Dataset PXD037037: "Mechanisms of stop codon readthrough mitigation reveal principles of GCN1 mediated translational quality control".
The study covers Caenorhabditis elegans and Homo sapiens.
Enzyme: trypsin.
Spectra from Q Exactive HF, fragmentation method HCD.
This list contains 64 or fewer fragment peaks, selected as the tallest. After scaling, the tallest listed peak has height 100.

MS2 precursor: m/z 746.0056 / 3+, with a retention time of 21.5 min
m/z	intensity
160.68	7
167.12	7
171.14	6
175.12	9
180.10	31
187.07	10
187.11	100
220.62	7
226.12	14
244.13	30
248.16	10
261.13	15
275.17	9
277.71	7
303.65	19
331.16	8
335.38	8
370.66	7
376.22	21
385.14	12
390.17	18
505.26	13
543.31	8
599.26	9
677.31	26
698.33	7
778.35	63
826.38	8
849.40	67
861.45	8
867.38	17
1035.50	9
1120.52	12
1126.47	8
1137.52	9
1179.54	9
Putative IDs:
1) LM[Oxidation]ELHGEGSSSGK[Carboxymethyl]ATGDETGAK - 70%
Neutral mass: 2234.995 Da
Peak identities:
160.68	7	none
167.12	7	none
171.14	6	none
175.12	9	none
180.10	31	y4-NH3 2+
187.07	10	int. GE
187.11	100	none
220.62	7	none
226.12	14	none
244.13	30	y5-H2O 2+
248.16	10	none
261.13	15	b2
275.17	9	y3
277.71	7	none
303.65	19	none
331.16	8	int. SGK[Carboxymethyl]
335.38	8	none
370.66	7	none
376.22	21	y4
385.14	12	none
390.17	18	b3
505.26	13	y5
543.31	8	none
599.26	9	none
677.31	26	y7
698.33	7	none
778.35	63	y8
826.38	8	b7
849.40	67	y9
861.45	8	none
867.38	17	y18 2+
1035.50	9	y10
1120.52	12	none
1126.47	8	none
1137.52	9	b12-CH4SO
1179.54	9	y12